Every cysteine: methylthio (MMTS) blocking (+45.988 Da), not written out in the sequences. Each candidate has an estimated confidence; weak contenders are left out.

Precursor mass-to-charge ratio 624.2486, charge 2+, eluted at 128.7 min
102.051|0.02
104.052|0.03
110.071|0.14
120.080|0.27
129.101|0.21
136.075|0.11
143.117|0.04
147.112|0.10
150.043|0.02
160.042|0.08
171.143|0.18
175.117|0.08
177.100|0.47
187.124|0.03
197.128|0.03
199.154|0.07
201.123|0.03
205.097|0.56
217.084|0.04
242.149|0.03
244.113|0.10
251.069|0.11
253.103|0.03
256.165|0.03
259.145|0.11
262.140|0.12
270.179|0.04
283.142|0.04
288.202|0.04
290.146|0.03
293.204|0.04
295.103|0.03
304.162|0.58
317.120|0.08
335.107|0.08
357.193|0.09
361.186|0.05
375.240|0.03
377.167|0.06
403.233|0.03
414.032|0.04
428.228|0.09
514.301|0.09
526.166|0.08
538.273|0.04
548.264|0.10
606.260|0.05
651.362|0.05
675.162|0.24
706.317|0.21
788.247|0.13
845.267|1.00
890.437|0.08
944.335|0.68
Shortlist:
1. GFVVGLCCDDK - confident
Modifications: only the fixed ones
Theoretical neutral mass: 1246.4855 Da
Backbone bonds with an ion: 9 of 10
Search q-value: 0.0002
Protein: BPTI/Kunitz inhibitor domain-containing protein (HPBE_LOCUS10356, A0A183FRB2)
Protein positions: 87-97
Taxon: Heligmosomoides polygyrus
Observed mass: 1246.483 Da
Order taken from the database: G1-F2
Annotation: [(845.267, "y7"), (944.335, "y8"), (304.162, "b3"), (205.097, "b2"), (177.100, "a2"), (120.080, "F immonium"), (675.162, "y5"), (129.101, "y1-H2O"), (788.247, "y6"), (262.140, "y2"), (147.112, "y1"), (526.166, "y4"), (377.167, "y3"), (375.240, "a4"), (403.233, "b4"), (256.165, "int VVG")]

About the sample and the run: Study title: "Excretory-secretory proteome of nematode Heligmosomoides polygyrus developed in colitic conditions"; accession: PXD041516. Sample organism: Heligmosomoides polygyrus bakeri. Recorded for this sample: material: excretory-secretory products; time: L4 stage (6 days post infection). The protein sample was treated with trypsin for digestion. Data were collected on LTQ Orbitrap Elite.